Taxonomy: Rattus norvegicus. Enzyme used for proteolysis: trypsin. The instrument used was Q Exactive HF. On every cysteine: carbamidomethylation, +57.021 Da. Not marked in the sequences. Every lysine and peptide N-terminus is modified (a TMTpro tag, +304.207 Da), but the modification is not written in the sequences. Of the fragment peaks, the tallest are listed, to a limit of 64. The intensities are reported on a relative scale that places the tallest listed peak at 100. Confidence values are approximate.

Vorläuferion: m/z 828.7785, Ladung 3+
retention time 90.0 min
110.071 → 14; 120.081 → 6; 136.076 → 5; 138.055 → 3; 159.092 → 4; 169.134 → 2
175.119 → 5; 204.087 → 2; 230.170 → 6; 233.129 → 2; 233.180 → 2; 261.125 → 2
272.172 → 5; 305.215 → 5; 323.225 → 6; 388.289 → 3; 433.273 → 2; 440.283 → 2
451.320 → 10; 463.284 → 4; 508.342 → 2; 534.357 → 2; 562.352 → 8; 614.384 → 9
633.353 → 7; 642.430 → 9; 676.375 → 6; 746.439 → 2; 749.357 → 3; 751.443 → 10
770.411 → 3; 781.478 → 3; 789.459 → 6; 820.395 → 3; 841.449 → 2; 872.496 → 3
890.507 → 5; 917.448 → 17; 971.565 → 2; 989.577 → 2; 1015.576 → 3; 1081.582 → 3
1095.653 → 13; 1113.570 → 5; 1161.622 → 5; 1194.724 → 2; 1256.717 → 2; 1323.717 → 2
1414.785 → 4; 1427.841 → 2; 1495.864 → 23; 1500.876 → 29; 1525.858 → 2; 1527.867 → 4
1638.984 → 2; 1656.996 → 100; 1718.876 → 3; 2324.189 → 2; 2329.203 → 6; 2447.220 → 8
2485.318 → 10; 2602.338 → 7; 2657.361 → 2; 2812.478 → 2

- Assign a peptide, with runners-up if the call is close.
  QGWITVGDLEGCIHYK (0.99)

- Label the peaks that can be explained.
  451.320: y1 +K; 614.384: y2 +Y; 751.443: y3 +H; 1081.582: y6 +GCI; 1323.717: y8 +LE; 433.273: b1 +Q; 676.375: b3 +GW; 789.459: b4 +I; 890.507: b5 +T; 989.577: b6 +V; 1161.622: b8 +GD; 872.496: b5-H2O; 971.565: b6-H2O; 110.071: imm. H; 136.076: imm. Y; 159.092: imm. W; 305.215: cleaved tag

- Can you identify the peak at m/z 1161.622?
  The identity of the m/z 1161.622 peak is b8: the first 8 residues (QGWITVGD), charge 1+.